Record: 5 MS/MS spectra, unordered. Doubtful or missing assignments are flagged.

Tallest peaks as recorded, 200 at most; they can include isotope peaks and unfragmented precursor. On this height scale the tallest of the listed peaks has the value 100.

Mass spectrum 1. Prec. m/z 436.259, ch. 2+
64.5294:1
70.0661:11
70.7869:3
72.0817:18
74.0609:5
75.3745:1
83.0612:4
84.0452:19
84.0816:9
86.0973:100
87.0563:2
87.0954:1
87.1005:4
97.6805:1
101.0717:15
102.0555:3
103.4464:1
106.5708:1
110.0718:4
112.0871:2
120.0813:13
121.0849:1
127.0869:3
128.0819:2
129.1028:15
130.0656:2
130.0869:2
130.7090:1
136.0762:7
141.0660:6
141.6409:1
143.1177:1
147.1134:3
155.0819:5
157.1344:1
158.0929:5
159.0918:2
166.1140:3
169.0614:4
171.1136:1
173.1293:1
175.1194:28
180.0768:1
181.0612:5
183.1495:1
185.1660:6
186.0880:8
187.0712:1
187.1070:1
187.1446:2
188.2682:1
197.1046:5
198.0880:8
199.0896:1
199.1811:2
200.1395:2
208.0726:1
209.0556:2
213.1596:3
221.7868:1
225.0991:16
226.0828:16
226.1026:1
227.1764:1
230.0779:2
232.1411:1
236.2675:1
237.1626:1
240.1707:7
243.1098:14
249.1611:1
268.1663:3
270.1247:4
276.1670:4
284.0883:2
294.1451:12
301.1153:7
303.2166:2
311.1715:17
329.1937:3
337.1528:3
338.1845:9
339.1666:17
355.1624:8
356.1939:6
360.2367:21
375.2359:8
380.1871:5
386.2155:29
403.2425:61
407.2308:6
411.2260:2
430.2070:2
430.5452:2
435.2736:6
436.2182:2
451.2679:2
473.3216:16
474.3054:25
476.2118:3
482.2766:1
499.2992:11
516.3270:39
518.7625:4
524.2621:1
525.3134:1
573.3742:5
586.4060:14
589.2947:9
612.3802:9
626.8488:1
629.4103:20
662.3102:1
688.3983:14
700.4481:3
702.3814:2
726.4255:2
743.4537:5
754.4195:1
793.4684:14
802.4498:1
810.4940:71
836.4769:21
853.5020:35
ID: QNLLGK[Carbamyl]R
Confidence: high
Also possible: none close
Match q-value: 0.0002; Neutral mass: 870.503 Da; Order not shown by the fragments: G5-K6
Explained peaks: 84.0452 = Imm-Q-NH3; 86.0973 = Imm-L/I; 87.0563 = Imm-N; 87.1005 = Imm-L/I 13C; 101.0717 = a1+; 112.0871 = Imm-R-NH3; 143.1177 = int(LG-CO); 158.0929 = y1-NH3+; 171.1136 = int(LG); 175.1194 = y1+; 199.1811 = int(LL-CO); 225.0991 = b2-H2O+; 226.0828 = b2-NH3+; 226.1026 = b2-H2O+ 13C; 227.1764 = int(LL); 243.1098 = b2+; 329.1937 = y2-NH3+; 338.1845 = b3-H2O+; 339.1666 = b3-NH3+; 356.1939 = b3+; 386.2155 = y3-NH3+; 403.2425 = y3+; 451.2679 = b4-H2O+; 499.2992 = y4-NH3+; 516.3270 = y4+; 612.3802 = y5-NH3+; 629.4103 = y5+; 726.4255 = y6-NH3+; 743.4537 = y6+

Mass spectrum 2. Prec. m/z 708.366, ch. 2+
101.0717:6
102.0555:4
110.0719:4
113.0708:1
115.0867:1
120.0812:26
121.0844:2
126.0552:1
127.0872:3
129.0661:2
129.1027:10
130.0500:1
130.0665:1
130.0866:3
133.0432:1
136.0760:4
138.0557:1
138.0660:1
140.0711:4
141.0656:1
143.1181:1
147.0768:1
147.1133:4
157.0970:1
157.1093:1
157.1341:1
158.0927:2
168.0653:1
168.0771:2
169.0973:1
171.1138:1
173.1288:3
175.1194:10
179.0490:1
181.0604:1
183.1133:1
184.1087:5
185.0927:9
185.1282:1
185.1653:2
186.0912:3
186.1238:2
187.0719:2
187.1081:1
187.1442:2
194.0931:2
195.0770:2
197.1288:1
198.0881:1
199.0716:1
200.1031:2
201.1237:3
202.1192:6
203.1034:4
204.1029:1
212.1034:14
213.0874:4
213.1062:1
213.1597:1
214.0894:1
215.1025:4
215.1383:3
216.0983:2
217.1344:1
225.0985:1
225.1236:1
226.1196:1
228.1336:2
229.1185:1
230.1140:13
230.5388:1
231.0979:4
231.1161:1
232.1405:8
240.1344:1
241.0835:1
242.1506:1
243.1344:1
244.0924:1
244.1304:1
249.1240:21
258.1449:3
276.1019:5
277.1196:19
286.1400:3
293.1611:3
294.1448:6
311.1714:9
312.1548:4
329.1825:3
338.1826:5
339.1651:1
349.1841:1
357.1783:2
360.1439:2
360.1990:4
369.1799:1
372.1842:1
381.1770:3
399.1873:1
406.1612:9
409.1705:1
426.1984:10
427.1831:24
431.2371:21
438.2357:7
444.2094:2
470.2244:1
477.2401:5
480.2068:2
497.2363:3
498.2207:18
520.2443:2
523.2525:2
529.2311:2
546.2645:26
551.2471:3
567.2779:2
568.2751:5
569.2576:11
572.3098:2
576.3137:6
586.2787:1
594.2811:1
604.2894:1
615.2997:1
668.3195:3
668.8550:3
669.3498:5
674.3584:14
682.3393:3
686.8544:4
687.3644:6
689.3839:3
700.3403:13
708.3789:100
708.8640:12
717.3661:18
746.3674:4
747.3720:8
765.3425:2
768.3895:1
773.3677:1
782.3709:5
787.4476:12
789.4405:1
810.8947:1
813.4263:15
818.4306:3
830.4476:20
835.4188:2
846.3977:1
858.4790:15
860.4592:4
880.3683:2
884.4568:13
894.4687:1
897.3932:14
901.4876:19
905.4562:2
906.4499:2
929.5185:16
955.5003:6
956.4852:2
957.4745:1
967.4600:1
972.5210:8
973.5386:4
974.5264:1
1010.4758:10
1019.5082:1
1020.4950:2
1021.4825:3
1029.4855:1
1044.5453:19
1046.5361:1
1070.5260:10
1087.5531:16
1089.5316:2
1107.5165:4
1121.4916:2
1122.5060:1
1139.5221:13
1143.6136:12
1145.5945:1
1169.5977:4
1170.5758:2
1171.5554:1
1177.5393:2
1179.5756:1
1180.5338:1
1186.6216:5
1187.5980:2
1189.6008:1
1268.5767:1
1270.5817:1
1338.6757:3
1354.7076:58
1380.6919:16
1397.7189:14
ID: QTVDAALK[Carbamyl]DAQGR
Confidence: high
Also possible: none close
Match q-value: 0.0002; Neutral mass: 1414.717 Da; Order not shown by the fragments: Q1-T2
Explained peaks: 101.0717 = a1+; 157.1093 = y1-H2O+; 157.1341 = int(AL-CO); 158.0927 = y1-NH3+; 173.1288 = int(TV-CO); 175.1194 = y1+; 183.1133 = int(TV-H2O); 185.1282 = int(AL); 187.0719 = int(DA); 187.1081 = int(VD-CO); 200.1031 = int(AQ); 201.1237 = int(TV); 202.1192 = a2+; 212.1034 = b2-H2O+; 213.0874 = b2-NH3+; 213.1062 = b2-H2O+ 13C; 214.0894 = b2-NH3+ 13C; 215.1025 = int(VD); 230.1140 = b2+; 231.1161 = b2+ 13C; 232.1405 = y2+; 286.1400 = int(VDA); 311.1714 = b3-H2O+; 312.1548 = b3-NH3+; 329.1825 = b3+; 357.1783 = int(VDAA); 360.1990 = y3+; 426.1984 = b4-H2O+; 427.1831 = b4-NH3+; 431.2371 = y4+; 444.2094 = b4+; 497.2363 = b5-H2O+; 498.2207 = b5-NH3+; 546.2645 = y5+; 568.2751 = b6-H2O+; 569.2576 = b6-NH3+; 586.2787 = b6+; 682.3393 = b7-NH3+; 700.3403 = y6-NH3+; 717.3661 = y6+; 813.4263 = y7-NH3+; 830.4476 = y7+; 884.4568 = y8-NH3+; 901.4876 = y8+; 955.5003 = y9-NH3+; 972.5210 = y9+; 1070.5260 = y10-NH3+; 1087.5531 = y10+; 1169.5977 = y11-NH3+; 1186.6216 = y11+

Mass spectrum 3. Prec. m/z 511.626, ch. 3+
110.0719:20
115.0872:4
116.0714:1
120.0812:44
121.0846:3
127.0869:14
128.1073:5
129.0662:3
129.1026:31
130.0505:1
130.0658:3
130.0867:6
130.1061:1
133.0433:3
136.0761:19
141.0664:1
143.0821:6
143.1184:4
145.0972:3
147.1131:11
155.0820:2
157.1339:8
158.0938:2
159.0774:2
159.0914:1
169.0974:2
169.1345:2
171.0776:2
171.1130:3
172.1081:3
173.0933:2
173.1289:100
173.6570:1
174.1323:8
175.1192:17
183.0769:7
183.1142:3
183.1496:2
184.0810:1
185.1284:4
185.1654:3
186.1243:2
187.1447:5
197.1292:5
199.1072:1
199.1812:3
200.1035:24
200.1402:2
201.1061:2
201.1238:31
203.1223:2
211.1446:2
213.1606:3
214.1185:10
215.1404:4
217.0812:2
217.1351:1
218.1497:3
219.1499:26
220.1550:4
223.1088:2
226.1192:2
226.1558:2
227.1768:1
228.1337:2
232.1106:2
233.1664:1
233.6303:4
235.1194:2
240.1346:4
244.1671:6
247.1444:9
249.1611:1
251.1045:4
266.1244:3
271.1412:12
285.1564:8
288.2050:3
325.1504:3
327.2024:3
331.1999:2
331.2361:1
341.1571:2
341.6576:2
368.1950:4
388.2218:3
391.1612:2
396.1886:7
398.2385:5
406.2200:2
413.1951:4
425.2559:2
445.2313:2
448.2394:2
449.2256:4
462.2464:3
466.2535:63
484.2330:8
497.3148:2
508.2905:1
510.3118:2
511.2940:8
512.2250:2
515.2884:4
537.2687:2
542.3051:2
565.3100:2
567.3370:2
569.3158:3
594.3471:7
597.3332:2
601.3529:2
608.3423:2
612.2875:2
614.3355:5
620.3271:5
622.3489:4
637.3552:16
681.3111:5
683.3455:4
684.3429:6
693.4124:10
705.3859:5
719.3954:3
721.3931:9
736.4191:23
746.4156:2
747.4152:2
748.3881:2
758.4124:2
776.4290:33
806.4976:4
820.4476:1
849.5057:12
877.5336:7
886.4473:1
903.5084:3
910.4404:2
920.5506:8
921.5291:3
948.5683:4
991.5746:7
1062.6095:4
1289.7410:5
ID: SIAQAAAALVK[Carbamyl]PGHR
Confidence: high
Also possible: none close
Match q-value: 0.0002; Neutral mass: 1531.856 Da; Order not shown by the fragments: S1-I2, A3-Q4, P12-H14
Explained peaks: 110.0719 = Imm-H; 158.0938 = y1-NH3+; 173.1289 = a2+; 174.1323 = a2+ 13C; 175.1192 = y1+; 183.1142 = b2-H2O+; 201.1238 = b2+; 214.1185 = int(AAA); 233.6303 = y4++; 244.1671 = a3+; 271.1412 = int(AQA); 285.1564 = int(AAAA); 327.2024 = int(AAAL); 425.2559 = y7++; 448.2394 = y4-H2O+; 449.2256 = y4-NH3+; 466.2535 = y4+; 567.3370 = y11++; 620.3271 = y5-NH3+; 637.3552 = y5+; 719.3954 = y6-NH3+; 736.4191 = y6+; 849.5057 = y7+; 903.5084 = y8-NH3+; 920.5506 = y8+; 991.5746 = y9+; 1062.6095 = y10+

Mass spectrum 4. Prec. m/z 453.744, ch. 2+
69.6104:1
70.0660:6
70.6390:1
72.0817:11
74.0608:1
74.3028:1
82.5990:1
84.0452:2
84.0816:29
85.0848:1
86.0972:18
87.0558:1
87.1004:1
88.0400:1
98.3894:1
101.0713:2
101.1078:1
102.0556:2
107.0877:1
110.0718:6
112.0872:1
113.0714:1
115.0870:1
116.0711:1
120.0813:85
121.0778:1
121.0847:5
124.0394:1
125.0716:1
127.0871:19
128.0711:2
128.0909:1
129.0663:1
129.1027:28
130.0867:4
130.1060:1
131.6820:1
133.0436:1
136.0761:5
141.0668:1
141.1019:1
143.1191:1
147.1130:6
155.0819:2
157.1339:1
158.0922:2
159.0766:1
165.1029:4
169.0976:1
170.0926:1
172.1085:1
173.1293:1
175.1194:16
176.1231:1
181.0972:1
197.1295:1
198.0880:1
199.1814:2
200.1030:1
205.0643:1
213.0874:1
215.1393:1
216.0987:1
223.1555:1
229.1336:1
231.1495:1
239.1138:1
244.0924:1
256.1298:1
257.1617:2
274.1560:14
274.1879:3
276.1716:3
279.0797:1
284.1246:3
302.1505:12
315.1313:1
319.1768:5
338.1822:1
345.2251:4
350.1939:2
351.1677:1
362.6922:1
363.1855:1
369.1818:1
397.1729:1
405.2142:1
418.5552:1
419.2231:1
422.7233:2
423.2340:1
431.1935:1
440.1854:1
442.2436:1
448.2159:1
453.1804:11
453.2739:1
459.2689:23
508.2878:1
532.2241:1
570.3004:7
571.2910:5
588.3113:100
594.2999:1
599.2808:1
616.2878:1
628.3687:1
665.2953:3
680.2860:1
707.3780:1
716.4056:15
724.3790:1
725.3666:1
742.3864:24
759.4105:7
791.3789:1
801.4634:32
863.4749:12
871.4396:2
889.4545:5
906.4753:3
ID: FK[Carbamyl]ENAVR
Confidence: high
Also possible: none close
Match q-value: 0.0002; Neutral mass: 905.473 Da; Order not shown by the fragments: none
Explained peaks: 72.0817 = Imm-V; 84.0452 = Imm-E-H2O; 87.0558 = Imm-N; 102.0556 = Imm-E; 112.0872 = Imm-R-NH3; 120.0813 = Imm-F; 121.0847 = Imm-F 13C; 158.0922 = y1-NH3+; 175.1194 = y1+; 176.1231 = y1+ 13C; 216.0987 = int(EN-CO); 244.0924 = int(EN); 257.1617 = y2-NH3+; 274.1879 = y2+; 302.1505 = b2-NH3+; 315.1313 = int(ENA); 319.1768 = b2+; 345.2251 = y3+; 431.1935 = b3-NH3+; 442.2436 = y4-NH3+; 448.2159 = b3+; 459.2689 = y4+; 570.3004 = y5-H2O+; 588.3113 = y5+; 742.3864 = y6-NH3+; 759.4105 = y6+; 906.4753 = parent+

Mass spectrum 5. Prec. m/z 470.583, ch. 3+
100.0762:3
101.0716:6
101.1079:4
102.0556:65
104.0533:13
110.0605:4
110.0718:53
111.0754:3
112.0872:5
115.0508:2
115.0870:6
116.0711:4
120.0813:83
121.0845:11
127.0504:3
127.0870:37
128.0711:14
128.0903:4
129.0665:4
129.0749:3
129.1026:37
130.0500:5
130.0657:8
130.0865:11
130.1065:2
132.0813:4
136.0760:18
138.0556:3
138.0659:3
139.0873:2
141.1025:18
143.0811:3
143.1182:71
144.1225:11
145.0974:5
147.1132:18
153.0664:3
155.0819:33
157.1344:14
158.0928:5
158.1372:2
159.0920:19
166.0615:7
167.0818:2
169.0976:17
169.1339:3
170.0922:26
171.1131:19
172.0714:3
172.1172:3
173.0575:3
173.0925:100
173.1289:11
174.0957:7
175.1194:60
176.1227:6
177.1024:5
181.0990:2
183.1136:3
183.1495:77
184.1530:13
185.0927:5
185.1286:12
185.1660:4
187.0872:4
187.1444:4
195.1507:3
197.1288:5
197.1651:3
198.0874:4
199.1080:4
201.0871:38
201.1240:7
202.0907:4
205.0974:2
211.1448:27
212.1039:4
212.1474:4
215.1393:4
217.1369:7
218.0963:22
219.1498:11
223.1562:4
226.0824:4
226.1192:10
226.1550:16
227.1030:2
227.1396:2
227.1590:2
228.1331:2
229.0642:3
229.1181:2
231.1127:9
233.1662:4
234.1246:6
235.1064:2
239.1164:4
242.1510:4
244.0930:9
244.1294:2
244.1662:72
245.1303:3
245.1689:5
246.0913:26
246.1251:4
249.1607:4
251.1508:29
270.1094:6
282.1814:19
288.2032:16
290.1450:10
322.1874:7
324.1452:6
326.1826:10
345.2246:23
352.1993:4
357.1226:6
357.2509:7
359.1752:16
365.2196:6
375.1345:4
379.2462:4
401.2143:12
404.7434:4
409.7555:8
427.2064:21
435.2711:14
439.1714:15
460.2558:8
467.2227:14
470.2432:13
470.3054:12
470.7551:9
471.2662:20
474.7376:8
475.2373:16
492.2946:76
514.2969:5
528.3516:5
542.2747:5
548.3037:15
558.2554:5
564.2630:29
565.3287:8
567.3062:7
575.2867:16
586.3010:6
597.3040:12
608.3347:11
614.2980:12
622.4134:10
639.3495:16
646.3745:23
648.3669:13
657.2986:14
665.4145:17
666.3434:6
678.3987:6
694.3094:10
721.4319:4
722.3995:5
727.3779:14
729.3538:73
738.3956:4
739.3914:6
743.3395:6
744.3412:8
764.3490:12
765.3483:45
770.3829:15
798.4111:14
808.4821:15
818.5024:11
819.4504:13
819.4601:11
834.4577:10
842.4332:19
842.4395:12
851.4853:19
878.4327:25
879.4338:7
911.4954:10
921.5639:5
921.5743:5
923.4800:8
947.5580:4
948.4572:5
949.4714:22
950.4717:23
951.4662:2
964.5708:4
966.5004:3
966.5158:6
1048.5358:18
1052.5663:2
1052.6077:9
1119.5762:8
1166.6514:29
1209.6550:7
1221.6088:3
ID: AENMLWHK[Carbamyl]LPK
Confidence: moderate
Also possible: none close
Neutral mass: 1408.727 Da
Explained peaks: 101.1079 = Imm-K; 102.0556 = Imm-E; 104.0533 = Imm-M; 110.0718 = Imm-H; 111.0754 = Imm-H 13C; 129.1026 = y1-H2O+; 130.0865 = y1-NH3+; 147.1132 = y1+; 159.0920 = Imm-W; 173.0925 = a2+; 174.0957 = a2+ 13C; 201.0871 = b2+; 202.0907 = b2+ 13C; 226.1550 = y2-H2O+; 227.1396 = y2-NH3+; 227.1590 = y2-H2O+ 13C; 244.1662 = y2+; 245.1689 = y2+ 13C; 357.2509 = y3+; 528.3516 = y4+; 548.3037 = y8++; 575.2867 = b9-NH3++; 665.4145 = y5+; 834.4577 = y6-NH3+; 851.4853 = y6+; 947.5580 = y7-NH3+; 964.5708 = y7+; 1209.6550 = y9+

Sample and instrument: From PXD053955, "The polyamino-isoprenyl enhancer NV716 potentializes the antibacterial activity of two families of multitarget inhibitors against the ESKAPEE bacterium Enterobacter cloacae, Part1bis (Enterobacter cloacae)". The sample is from Enterobacter cloacae. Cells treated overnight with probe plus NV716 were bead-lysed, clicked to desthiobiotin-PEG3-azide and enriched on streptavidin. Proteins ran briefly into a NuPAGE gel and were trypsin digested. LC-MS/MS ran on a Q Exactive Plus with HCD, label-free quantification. Proteolysis: trypsin. Tandem mass spectra were obtained on Q Exactive Plus. Note that fragments of known charge are reported as if singly charged.